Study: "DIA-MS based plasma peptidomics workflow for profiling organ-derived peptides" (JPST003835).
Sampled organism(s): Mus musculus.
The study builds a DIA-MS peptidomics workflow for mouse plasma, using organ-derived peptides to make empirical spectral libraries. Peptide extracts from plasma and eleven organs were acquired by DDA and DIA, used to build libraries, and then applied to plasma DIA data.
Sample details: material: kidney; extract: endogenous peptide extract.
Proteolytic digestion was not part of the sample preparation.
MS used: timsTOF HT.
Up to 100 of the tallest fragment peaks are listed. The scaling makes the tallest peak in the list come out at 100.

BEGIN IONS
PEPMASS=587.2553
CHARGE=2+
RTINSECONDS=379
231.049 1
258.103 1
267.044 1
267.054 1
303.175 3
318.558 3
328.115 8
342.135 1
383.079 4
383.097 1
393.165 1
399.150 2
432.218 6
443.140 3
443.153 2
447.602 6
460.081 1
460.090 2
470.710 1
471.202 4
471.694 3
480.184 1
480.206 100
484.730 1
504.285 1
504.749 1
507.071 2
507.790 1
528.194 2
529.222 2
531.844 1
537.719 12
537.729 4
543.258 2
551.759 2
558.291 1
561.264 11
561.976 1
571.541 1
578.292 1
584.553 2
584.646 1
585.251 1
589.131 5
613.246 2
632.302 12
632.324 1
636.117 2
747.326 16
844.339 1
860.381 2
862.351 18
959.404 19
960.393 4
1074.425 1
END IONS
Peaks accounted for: [(303.18, "y2"), (432.22, "y3"), (561.26, "y4"), (632.30, "y5"), (747.33, "y6"), (862.35, "y7"), (959.40, "y8"), (480.21, "y8(2+)"), (1074.43, "y9"), (537.72, "y9(2+)"), (613.25, "b6"), (844.34, "y7-18"), (471.20, "y8-18(2+)"), (471.69, "y8-17(2+)"), (585.25, "a6"), (328.12, "int(DPD)"), (399.15, "int(PDDA)"), (443.14, "int(DPDD)"), (528.19, "int(PDDAE)")]
Top hit: VDPDDAEEQR
Confidence: 99%
PTMs: none
Formula: C46H72N14O22
Theoretical neutral mass: 1172.4946 Da
Source protein: Probable D-lactate dehydrogenase, mitochondrial (Ldhd, Q7TNG8)
Species: Mus musculus